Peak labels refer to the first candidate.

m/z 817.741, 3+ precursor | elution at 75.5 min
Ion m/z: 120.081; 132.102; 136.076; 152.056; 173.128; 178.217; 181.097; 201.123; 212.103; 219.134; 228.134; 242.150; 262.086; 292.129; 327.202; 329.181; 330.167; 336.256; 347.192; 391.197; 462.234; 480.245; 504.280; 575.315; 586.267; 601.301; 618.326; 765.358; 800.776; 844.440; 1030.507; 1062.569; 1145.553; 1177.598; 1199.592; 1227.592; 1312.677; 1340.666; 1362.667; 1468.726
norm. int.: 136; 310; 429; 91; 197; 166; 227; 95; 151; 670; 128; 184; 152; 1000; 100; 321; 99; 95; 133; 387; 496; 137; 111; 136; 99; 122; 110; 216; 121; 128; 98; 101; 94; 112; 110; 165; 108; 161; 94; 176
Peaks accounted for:
132.102	y1 +L
219.134	y2 +S
347.192	y3 +Q
1062.569	y9
1177.598	y10 +D
1362.667	y12 +NA
292.129	b2 +YQ
391.197	b3 +V
504.280	b4 +L
618.326	b5 +N
765.358	b6 +M(ox)
201.123	y2-H2O
329.181	y3-H2O
330.167	y3-NH3
601.301	b5-NH3
212.103	int PN
228.134	int QV
242.150	int IQ
262.086	int NM(ox)
327.202	int VLN
120.081	immonium F
136.076	immonium Y
Sequence: YQVLNM(ox)PNLNADQRNGFIQSL, 0.99
Modified residues: oxidation on M6; Calculated mass: 2450.2012 Da; Matched intensity: 65%; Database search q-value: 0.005; Protein: Immunoglobulin G-binding protein A (spa, P38507); Position in protein: 48-68; Order taken from the database: Y1-Q2, P7-L9, N10-A11, Q13-I18

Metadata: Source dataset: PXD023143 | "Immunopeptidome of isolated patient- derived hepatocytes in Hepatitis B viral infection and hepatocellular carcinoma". The sample under study is from Homo sapiens. The sample: extract: HLA-I bound peptides (immunoprecipitation). Protease digestion: not performed. Peptides were fragmented with HCD and the spectra were recorded on Orbitrap Fusion Lumos.